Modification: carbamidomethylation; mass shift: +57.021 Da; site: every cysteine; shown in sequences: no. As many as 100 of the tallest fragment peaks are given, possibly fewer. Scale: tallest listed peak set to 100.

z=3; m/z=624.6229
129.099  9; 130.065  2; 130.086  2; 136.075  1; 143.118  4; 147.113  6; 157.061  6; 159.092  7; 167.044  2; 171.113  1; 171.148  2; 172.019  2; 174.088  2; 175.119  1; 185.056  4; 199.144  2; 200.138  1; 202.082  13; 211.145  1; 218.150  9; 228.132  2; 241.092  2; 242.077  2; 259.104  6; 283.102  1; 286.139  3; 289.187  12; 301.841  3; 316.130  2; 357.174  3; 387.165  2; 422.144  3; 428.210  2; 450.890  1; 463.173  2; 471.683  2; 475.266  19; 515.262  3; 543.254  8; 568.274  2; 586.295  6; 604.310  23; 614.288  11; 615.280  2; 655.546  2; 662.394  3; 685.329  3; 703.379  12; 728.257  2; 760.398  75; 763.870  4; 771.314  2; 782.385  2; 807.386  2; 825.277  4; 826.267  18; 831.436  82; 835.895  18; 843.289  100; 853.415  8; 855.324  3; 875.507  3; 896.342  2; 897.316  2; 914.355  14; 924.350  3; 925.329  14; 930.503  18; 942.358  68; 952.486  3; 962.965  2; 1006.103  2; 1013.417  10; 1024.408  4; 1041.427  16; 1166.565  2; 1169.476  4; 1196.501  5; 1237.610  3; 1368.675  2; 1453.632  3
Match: SNGSGTMADVVAGVEWAAK, carrying a sodium ion in place of a proton (+21.982 Da) at an undetermined site, good
Protein's organism: Sordaria macrospora
Ion assignments: y(1)-NH3 130.086; int. VA-CO 143.118; y(1) 147.113; imm(W) 159.092; int. VA 171.113; int. VV-CO 171.148; a(2) 174.088; b(2)-NH3 185.056; int. VV 199.144; y(2)-H2O 200.138; b(2) 202.082; y(2) 218.150; int. VAG 228.132; b(3)-H2O 241.092; b(3)-NH3 242.077; b(3) 259.104; int. GVE 286.139; y(3) 289.187; int. EW 316.130; int. AGVE 357.174; int. EWA 387.165; y(4) 475.266; y(5)-H2O 586.295; y(5) 604.310; y(6) 703.379; y(7) 760.398; y(15)^2+ 763.870; y(16)^2+ 807.386; b(9)-H2O 825.277; b(9)-NH3 826.267; y(8) 831.436; y(17)^2+ 835.895; b(9) 843.289; b(10)-H2O 924.350; b(10)-NH3 925.329; y(9) 930.503; b(10) 942.358; b(11)-NH3 1024.408; b(11) 1041.427; b(13) 1169.476; y(12) 1237.610

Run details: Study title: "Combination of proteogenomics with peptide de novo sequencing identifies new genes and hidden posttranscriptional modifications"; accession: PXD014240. organism=Sordaria macrospora. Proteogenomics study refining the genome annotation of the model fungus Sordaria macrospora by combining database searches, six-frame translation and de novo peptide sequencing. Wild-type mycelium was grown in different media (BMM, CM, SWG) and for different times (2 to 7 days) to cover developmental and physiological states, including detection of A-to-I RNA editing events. Experimental condition: strain: R19027 (wild type); genotype: wild type; genome: PRJNA391581; material: mycelium; time: 7 days; medium: BMM liquid medium; method: trypsin digestion, pH 8. Cleaved with trypsin.